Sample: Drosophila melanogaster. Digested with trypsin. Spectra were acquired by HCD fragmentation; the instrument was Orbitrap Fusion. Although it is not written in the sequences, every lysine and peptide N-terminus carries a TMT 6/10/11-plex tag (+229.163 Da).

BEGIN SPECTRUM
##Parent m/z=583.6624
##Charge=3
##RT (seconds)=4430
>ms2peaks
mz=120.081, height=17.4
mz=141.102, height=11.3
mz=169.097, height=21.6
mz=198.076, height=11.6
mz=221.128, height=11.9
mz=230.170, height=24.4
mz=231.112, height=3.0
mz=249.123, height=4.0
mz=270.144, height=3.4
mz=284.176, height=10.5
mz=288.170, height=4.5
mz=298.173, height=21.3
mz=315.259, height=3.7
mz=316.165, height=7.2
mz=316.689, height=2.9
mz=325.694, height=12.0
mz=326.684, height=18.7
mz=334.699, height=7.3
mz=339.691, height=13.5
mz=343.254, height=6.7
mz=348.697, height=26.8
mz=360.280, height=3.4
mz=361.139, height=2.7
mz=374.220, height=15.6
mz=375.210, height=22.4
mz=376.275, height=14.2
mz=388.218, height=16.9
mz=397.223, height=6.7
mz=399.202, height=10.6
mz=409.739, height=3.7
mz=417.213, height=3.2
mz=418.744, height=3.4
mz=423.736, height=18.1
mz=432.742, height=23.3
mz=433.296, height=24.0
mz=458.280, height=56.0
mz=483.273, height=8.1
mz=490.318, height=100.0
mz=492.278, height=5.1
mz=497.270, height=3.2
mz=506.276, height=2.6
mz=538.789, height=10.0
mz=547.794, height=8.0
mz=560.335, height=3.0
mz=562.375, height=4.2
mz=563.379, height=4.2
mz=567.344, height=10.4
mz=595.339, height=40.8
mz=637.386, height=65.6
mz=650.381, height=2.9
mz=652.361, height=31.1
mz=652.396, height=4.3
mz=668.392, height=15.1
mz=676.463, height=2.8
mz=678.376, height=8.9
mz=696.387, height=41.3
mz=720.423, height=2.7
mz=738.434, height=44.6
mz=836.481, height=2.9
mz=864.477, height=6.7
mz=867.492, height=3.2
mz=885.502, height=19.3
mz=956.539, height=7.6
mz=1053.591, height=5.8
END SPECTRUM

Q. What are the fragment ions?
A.
- F immonium, 120.081
- int. PA-CO, 141.102
- int. PA, 169.097
- int. FT-CO, 221.128
- tag ion, 230.170
- int. FT-H2O, 231.112
- int. FT, 249.123
- int. TPA, 270.144
- b3++, 298.173
- a1, 315.259
- int. PAF, 316.165
- b4-H2O++, 339.691
- b1, 343.254
- b4++, 348.697
- y1, 376.275
- b5-H2O++, 388.218
- b5++, 397.223
- int. TPAF, 417.213
- b6-H2O++, 423.736
- b6++, 432.742
- y2, 433.296
- b2, 458.280
- y3, 490.318
- b7-H2O++, 497.270
- b7++, 506.276
- b8-H2O++, 547.794
- a3, 567.344
- b3, 595.339
- y4, 637.386
- a4, 668.392
- b4-H2O, 678.376
- b4, 696.387
- y5-H2O, 720.423
- y5, 738.434
- a6, 836.481
- b6, 864.477
- y6-H2O, 867.492
- y6, 885.502
- y7, 956.539
- y8, 1053.591

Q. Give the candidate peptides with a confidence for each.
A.
- LDHTPAFTFGGK | 99%

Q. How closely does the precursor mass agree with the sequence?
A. Calculation gives m/z 583.6627, hence an error of -0.5 ppm.

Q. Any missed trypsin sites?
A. Zero.